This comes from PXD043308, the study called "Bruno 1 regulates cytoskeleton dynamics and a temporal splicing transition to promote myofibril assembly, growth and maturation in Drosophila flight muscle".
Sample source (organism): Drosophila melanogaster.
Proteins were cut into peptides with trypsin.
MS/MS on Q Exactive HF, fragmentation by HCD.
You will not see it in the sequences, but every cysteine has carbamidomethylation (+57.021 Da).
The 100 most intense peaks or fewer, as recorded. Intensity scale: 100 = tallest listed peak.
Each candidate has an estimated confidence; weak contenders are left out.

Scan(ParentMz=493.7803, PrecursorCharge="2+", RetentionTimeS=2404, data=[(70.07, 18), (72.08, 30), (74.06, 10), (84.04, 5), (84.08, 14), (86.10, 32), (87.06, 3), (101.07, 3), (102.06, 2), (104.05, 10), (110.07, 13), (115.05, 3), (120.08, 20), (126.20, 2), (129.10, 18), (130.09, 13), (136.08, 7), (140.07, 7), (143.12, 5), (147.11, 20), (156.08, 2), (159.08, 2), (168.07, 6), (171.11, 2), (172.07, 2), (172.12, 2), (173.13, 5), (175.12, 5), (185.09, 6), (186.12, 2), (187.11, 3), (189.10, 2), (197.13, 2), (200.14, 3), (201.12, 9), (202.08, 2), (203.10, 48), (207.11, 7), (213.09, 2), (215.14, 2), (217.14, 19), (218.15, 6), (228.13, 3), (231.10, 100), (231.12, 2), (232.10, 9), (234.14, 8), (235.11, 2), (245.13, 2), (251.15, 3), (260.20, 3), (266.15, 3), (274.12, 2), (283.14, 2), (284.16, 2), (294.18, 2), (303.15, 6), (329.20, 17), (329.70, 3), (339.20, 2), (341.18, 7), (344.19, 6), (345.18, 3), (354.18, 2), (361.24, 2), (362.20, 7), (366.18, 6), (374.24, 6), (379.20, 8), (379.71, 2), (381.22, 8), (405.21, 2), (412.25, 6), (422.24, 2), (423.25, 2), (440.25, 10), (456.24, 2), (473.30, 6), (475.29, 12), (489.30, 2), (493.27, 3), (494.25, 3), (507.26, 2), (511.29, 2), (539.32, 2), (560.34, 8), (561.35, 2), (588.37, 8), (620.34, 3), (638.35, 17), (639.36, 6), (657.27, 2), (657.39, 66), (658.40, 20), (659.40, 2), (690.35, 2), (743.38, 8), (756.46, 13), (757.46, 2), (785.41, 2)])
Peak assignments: 70.07 immonium P, 72.08 immonium V, 74.06 a1+, 84.04 immonium E-H2O, 84.08 immonium K-NH3, 102.06 immonium E, 129.10 y1-H2O+, 130.09 y1-NH3+, 143.12 int VA-CO, 147.11 y1+, 171.11 int VA, 185.09 int PS, 187.11 int SV, 197.13 int VP, 200.14 y2-H2O+, 201.12 y2-NH3+, 203.10 a2+, 213.09 b2-H2O+, 218.15 y2+, 228.13 int GVA, 231.10 b2+, 232.10 b2+ M+1, 266.15 int VPS-H2O, 284.16 int VPS, 329.20 y7++, 329.70 y7++ M+1, 341.18 int PSVG, 374.24 y4+, 440.25 int PSVGV, 473.30 y5+, 511.29 int PSVGVA, 560.34 y6+, 657.39 y7+, 658.40 y7+ M+1, 756.46 y8+, 757.46 y8+ M+1
Proposed sequence: TEVPSVGVAK
Estimated confidence: 99%
Modifications: none
Molecular formula: C43H75N11O15
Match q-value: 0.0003
Protein match: LD12946p (MSBP, Q9VXM4)
Location: 61-70
Species: Drosophila melanogaster
Observed mass: 985.546 Da
Order taken from the database: T1-E2, G7-V8